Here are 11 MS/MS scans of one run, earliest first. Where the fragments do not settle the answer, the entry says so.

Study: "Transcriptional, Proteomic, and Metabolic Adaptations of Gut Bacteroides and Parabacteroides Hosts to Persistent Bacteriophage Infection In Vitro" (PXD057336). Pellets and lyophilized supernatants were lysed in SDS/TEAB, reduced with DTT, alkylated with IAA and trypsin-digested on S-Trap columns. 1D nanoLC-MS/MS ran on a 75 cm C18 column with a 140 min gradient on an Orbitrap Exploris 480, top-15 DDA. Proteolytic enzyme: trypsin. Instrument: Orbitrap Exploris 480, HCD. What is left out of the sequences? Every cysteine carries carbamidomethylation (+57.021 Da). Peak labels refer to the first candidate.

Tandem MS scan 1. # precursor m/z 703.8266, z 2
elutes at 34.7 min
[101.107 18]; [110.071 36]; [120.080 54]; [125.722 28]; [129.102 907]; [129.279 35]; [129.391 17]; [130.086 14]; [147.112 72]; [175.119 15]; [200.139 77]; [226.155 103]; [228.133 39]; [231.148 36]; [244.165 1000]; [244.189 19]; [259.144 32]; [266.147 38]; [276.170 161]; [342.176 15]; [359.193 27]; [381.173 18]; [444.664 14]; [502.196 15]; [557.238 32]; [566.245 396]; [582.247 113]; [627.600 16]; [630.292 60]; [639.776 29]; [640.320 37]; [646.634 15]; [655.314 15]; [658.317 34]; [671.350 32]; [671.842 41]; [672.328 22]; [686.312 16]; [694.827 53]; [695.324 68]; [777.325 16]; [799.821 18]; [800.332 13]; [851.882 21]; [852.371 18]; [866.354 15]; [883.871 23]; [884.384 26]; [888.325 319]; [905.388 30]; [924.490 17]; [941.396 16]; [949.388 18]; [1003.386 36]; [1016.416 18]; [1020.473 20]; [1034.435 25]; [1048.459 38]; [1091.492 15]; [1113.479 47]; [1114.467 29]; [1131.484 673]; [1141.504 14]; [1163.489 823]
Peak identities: no assignments
Proposed peptides: no reliable match
Measured neutral mass: 1405.639 Da

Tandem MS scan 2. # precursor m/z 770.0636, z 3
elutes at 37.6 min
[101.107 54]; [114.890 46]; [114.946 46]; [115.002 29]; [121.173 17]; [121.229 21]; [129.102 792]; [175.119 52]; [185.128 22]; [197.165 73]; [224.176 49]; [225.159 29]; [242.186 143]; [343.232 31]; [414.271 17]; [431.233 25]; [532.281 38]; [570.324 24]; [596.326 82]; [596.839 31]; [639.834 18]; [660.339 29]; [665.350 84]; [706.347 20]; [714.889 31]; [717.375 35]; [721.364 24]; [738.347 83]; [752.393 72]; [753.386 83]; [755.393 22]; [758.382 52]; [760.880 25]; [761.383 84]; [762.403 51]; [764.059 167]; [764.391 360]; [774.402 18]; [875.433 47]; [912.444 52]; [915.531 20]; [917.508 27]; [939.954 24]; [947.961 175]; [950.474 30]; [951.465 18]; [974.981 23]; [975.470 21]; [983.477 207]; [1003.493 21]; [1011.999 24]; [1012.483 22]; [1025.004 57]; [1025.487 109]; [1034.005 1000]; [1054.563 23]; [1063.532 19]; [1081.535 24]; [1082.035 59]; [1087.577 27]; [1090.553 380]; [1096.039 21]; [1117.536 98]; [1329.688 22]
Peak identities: [(101.107, "a1"), (175.119, "y1"), (185.128, "internal IA"), (224.176, "b2-H2O"), (225.159, "b2-NH3"), (242.186, "b2"), (343.232, "b3"), (414.271, "b4"), (431.233, "y4"), (532.281, "y5"), (596.326, "b12++"), (660.339, "y6"), (717.375, "b14++"), (761.383, "y7"), (764.059, "p-H2O+++"), (764.391, "p-NH3+++"), (774.402, "b15++"), (875.433, "y8"), (912.444, "y17++"), (947.961, "y18++"), (974.981, "b19++"), (983.477, "y19++"), (1003.493, "y9"), (1025.004, "y20-H2O++"), (1025.487, "y20-NH3++"), (1034.005, "y20++"), (1081.535, "y21-H2O++"), (1082.035, "y21-NH3++"), (1090.553, "y21++"), (1117.536, "y10")]
Proposed peptides:
* KLTAAN(-nh3)GRPIADNQNTQTAGQR (confidence 0.65)
Measured neutral mass: 2307.169 Da

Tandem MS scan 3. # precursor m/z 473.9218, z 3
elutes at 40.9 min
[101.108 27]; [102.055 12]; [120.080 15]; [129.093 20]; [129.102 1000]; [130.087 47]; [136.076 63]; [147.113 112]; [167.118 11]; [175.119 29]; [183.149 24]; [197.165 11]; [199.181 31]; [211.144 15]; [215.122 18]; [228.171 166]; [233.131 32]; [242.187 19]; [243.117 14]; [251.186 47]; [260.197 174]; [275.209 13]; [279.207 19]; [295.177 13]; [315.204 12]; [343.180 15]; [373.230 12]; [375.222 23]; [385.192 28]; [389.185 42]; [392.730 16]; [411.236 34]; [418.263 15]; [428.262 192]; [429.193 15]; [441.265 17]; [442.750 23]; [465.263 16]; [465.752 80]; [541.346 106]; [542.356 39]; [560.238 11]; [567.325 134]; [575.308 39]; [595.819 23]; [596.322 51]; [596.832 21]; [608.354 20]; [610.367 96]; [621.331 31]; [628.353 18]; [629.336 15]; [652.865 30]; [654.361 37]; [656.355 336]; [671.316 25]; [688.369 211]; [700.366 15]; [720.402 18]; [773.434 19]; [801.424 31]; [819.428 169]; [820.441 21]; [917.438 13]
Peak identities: [(101.108, "a1"), (102.055, "imm E"), (129.102, "b2++"), (130.087, "y1-NH3"), (147.113, "y1"), (242.187, "y2-H2O"), (260.197, "y2"), (375.222, "y3"), (621.331, "y5"), (629.336, "b6"), (700.366, "b7"), (720.402, "y6"), (773.434, "y7-H2O")]
Proposed peptides:
* KKEN(deam)GAAVVM(ox)DLK (confidence 0.90)
Modifications: deamidation on N4 and oxidation on M10; Molecular formula: C60H106N16O21S; Calculated mass: 1418.7439 Da; Taxon: Bacteroides intestinalis; Measured neutral mass: 1418.744 Da; Stretches of unproven order: E3-A6, V9-M10

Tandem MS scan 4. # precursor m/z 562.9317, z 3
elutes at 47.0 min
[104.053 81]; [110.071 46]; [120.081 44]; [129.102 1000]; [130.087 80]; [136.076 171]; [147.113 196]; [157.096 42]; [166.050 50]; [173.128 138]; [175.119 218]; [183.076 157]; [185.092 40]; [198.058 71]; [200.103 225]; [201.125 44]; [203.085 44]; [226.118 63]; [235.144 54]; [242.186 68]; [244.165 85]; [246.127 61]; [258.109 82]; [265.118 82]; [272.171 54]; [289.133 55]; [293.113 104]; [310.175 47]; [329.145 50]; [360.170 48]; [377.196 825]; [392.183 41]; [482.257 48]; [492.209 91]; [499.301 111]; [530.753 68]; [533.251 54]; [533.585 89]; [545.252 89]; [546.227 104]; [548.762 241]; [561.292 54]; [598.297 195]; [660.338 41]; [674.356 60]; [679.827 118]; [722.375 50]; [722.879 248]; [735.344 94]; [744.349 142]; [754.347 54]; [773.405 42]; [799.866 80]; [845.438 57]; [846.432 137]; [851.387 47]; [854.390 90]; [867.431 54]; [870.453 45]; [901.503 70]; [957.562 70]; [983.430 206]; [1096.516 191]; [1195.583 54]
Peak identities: [(110.071, "imm H"), (136.076, "imm Y"), (175.119, "y1"), (183.076, "b2-NH3"), (200.103, "b2"), (272.171, "y2"), (329.145, "b3"), (392.183, "internal EYV"), (492.209, "b4"), (548.762, "y9++"), (598.297, "y10++"), (679.827, "y11++"), (735.344, "y12-H2O++"), (744.349, "y12++"), (799.866, "y13-NH3++"), (854.390, "y7"), (983.430, "y8"), (1096.516, "y9"), (1195.583, "y10")]
Proposed peptides:
* AQEYVIED(-h2o)HGQYPR (confidence 0.80)
Measured neutral mass: 1685.773 Da

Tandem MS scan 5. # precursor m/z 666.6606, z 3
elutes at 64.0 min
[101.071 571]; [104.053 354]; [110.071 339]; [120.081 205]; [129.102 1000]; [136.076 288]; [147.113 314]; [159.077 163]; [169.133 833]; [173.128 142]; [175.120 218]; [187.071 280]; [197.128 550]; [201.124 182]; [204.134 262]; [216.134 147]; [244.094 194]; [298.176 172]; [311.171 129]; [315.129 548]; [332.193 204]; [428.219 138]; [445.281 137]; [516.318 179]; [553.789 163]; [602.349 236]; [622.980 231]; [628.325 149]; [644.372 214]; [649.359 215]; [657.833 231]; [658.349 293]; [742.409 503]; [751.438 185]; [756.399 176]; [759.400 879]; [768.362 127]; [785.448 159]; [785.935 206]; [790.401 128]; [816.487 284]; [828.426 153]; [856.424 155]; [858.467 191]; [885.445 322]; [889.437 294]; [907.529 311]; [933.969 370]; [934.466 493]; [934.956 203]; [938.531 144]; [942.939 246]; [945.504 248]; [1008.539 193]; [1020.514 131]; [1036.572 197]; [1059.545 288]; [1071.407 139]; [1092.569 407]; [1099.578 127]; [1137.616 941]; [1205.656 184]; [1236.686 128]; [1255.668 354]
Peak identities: [(101.071, "imm Q"), (104.053, "imm M"), (175.120, "y1"), (622.980, "y17+++"), (742.409, "y13++"), (828.426, "y15++"), (885.445, "y16++"), (889.437, "y8"), (933.969, "y17++"), (934.466, "y17++ isotope"), (1099.578, "y10")]
Proposed peptides:
* MPNGN(deam)REVPLSDAEQAIR (confidence 0.65)
* MPN(deam)GNREVPLSDAEQAIR (confidence 0.05)
Measured neutral mass: 1996.960 Da

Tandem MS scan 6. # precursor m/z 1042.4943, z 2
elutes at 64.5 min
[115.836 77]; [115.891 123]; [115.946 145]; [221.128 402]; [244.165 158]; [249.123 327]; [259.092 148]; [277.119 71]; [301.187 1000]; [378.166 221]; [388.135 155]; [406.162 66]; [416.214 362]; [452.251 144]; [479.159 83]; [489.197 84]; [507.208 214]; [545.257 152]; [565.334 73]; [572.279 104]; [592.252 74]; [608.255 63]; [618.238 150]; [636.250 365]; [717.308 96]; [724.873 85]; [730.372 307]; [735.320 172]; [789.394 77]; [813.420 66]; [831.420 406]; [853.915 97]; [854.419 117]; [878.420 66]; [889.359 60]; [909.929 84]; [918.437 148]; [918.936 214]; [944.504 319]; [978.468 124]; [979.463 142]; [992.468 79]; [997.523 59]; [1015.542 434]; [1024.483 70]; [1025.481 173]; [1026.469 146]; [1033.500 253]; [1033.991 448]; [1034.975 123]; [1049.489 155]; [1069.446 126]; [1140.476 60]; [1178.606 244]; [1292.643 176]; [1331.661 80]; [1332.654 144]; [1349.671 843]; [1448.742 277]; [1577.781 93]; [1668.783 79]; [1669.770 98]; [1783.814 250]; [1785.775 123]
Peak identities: [(221.128, "a2"), (244.165, "y2"), (249.123, "b2"), (259.092, "internal EE"), (277.119, "internal FE"), (301.187, "y3"), (378.166, "b3"), (388.135, "internal EEE"), (406.162, "internal FEE"), (416.214, "y4"), (489.197, "b4-H2O"), (507.208, "b4"), (545.257, "y5"), (608.255, "a5"), (618.238, "b5-H2O"), (636.250, "b5"), (717.308, "b6-H2O"), (724.873, "y14++"), (730.372, "y7"), (735.320, "b6"), (789.394, "y15++"), (831.420, "y8"), (853.915, "y16++"), (854.419, "y16++ isotope"), (889.359, "b8-NH3"), (909.929, "y17-NH3++"), (918.437, "y17++"), (918.936, "y17++ isotope"), (944.504, "y9"), (997.523, "y10-H2O"), (1015.542, "y10"), (1069.446, "b9"), (1140.476, "b10"), (1178.606, "y11"), (1292.643, "y12"), (1331.661, "y13-H2O"), (1332.654, "y13-NH3"), (1349.671, "y13"), (1448.742, "y14"), (1577.781, "y15"), (1668.783, "b15"), (1783.814, "b16")]
Proposed peptides:
* TFEEEVGNYALTGKEN(deam)GPK (confidence 0.99)
Modifications: deamidation on N16; Molecular formula: C91H138N22O34; Calculated mass: 2082.9746 Da; Measured neutral mass: 2082.974 Da; Stretches of unproven order: T1-F2, G13-K14, P18-K19

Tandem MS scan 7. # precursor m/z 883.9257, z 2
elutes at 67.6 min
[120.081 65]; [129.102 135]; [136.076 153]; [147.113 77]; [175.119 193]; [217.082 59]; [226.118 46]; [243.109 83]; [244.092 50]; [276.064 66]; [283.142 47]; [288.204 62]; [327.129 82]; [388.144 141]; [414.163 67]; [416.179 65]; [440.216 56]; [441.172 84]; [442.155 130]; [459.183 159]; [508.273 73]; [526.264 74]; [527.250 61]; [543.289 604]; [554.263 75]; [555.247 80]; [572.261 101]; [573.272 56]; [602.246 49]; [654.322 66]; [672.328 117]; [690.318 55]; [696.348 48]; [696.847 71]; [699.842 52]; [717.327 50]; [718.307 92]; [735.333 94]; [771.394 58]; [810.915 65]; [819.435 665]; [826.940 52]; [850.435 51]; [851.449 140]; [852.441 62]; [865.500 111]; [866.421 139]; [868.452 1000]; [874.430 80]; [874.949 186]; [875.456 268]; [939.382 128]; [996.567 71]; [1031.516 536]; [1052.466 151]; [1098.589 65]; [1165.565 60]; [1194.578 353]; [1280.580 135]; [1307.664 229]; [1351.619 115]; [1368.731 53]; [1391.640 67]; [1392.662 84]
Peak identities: [(129.102, "y1-H2O"), (136.076, "imm Y"), (147.113, "y1"), (217.082, "b2"), (226.118, "internal PQ"), (243.109, "internal NGA"), (283.142, "internal PQG"), (388.144, "b4"), (440.216, "internal LYY"), (441.172, "b5-H2O"), (442.155, "b5-NH3"), (459.183, "b5"), (526.264, "y5-NH3"), (543.289, "y5"), (572.261, "b6"), (654.322, "y6-H2O"), (672.328, "y6"), (717.327, "b7-H2O"), (718.307, "b7-NH3"), (735.333, "b7"), (771.394, "y7"), (850.435, "y8-H2O"), (868.452, "y8"), (1031.516, "y9"), (1194.578, "y10"), (1307.664, "y11")]
Proposed peptides:
* DTNGALYYPVEPQGNK as its M+1 isotope (confidence 0.99)
Modifications: none; Molecular formula: C78H116N20O27; Calculated mass: 1764.8319 Da; Measured neutral mass: 1765.837 Da (M+1 peak); Stretches of unproven order: D1-T2, N3-G4, P12-N15

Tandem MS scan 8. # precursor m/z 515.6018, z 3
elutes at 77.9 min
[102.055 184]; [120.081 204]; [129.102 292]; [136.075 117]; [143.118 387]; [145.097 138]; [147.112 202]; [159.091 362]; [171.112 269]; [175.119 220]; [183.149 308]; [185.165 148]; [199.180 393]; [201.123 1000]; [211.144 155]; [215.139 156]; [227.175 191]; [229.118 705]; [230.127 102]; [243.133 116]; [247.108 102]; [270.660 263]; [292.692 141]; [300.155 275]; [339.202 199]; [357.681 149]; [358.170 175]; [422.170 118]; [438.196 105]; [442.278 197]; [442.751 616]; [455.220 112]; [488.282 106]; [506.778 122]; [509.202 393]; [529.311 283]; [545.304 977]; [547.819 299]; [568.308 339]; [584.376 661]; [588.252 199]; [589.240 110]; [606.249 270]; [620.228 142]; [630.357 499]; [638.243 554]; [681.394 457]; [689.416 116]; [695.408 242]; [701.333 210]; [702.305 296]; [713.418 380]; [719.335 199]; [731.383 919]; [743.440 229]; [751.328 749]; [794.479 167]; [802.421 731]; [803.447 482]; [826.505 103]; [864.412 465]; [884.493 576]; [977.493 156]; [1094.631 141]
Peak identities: [(102.055, "imm E"), (129.102, "y1-H2O"), (147.112, "y1"), (358.170, "b3"), (422.170, "y3"), (438.196, "b4-NH3"), (455.220, "b4"), (509.202, "y4"), (568.308, "b5"), (620.228, "y5-H2O"), (638.243, "y5"), (681.394, "b6"), (751.328, "y6"), (794.479, "b7"), (864.412, "y7"), (977.493, "y8")]
Proposed peptides:
* NKN(deam)PLIILESCDK (confidence 0.55)
* N(deam)KNPLIILESCDK (confidence 0.40)
Measured neutral mass: 1543.784 Da

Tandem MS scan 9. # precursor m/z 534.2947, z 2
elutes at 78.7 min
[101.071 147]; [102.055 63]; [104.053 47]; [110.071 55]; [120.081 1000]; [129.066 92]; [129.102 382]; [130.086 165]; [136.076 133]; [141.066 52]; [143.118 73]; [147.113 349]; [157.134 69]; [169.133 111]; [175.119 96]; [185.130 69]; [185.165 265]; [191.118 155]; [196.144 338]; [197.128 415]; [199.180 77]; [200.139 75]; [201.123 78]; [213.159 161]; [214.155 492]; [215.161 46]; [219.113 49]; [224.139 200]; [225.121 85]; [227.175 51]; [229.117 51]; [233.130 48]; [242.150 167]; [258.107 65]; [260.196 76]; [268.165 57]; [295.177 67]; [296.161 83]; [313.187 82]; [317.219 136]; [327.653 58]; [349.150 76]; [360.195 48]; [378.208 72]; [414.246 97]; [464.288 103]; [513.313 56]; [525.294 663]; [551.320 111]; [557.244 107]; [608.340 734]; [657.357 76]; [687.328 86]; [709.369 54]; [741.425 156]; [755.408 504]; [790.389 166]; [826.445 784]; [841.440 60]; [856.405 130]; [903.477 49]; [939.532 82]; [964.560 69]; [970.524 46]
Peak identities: [(101.071, "a1"), (120.081, "imm F"), (129.102, "y1-H2O"), (130.086, "y1-NH3"), (147.113, "y1"), (157.134, "internal LA-CO"), (185.130, "internal LA"), (191.118, "internal AF-CO"), (214.155, "a2"), (219.113, "internal AF"), (224.139, "b2-H2O"), (225.121, "b2-NH3"), (242.150, "b2"), (260.196, "y2"), (295.177, "b3-H2O"), (296.161, "b3-NH3"), (313.187, "b3"), (317.219, "y3"), (349.150, "internal GSFG"), (378.208, "y7++"), (464.288, "y4"), (525.294, "p-H2O++"), (551.320, "y5"), (608.340, "y6"), (755.408, "y7"), (790.389, "b8-H2O"), (826.445, "y8"), (903.477, "b9-H2O"), (939.532, "y9")]
Proposed peptides:
* QLAFGSFGIK (confidence 0.99)
Modifications: none; Molecular formula: C51H78N12O13; Calculated mass: 1066.5811 Da; Measured neutral mass: 1066.575 Da; Peptide ends: one end was not made by the enzyme; Stretches of unproven order: none

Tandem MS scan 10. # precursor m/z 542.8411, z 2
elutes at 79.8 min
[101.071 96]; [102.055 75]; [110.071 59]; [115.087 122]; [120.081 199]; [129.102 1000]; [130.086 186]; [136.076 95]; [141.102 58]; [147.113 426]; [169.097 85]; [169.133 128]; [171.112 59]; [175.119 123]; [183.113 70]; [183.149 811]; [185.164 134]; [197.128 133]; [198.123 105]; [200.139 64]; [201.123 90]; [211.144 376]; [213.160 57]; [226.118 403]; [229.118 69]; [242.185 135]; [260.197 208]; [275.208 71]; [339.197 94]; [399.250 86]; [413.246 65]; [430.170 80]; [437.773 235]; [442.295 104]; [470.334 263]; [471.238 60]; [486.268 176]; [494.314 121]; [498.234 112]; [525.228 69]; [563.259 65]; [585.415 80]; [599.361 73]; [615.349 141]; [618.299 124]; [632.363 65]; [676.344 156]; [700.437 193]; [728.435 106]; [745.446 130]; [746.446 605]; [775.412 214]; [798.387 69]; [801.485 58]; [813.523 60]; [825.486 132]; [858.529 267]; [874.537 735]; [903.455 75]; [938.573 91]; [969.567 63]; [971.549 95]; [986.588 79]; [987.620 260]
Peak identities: [(102.055, "imm E"), (120.081, "imm F"), (129.102, "y1-H2O"), (130.086, "y1-NH3"), (147.113, "y1"), (183.149, "a2"), (211.144, "b2"), (242.185, "y2-H2O"), (260.197, "y2"), (413.246, "b7++"), (437.773, "y7++"), (470.334, "y4"), (494.314, "y8++"), (615.349, "b5"), (728.435, "y6-H2O"), (746.446, "y6"), (825.486, "b7"), (874.537, "y7"), (938.573, "b8"), (987.620, "y8")]
Proposed peptides:
* PLKFEPILK (confidence 0.99)
Modifications: none; Molecular formula: C54H89N11O12; Calculated mass: 1083.6692 Da; Measured neutral mass: 1083.668 Da; Peptide ends: one end was not made by the enzyme; Stretches of unproven order: F4-E5, P6-I7

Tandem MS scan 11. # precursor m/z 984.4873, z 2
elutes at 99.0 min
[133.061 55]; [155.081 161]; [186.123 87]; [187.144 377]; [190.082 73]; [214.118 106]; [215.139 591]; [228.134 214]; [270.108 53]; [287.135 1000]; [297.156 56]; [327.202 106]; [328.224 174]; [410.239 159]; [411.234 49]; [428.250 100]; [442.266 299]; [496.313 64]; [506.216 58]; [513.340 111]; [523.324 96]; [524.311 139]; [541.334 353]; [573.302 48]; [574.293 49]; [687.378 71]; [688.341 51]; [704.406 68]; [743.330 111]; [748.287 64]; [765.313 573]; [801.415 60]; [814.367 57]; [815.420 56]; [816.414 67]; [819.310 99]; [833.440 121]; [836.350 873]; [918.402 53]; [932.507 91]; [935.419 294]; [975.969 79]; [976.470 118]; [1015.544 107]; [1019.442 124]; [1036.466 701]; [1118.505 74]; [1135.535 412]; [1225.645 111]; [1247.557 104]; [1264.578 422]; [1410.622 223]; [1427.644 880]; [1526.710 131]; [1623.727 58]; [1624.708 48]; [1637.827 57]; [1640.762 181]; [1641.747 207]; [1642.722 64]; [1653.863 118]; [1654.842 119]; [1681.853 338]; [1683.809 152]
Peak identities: no assignments
Proposed peptides: no reliable match
Measured neutral mass: 1966.960 Da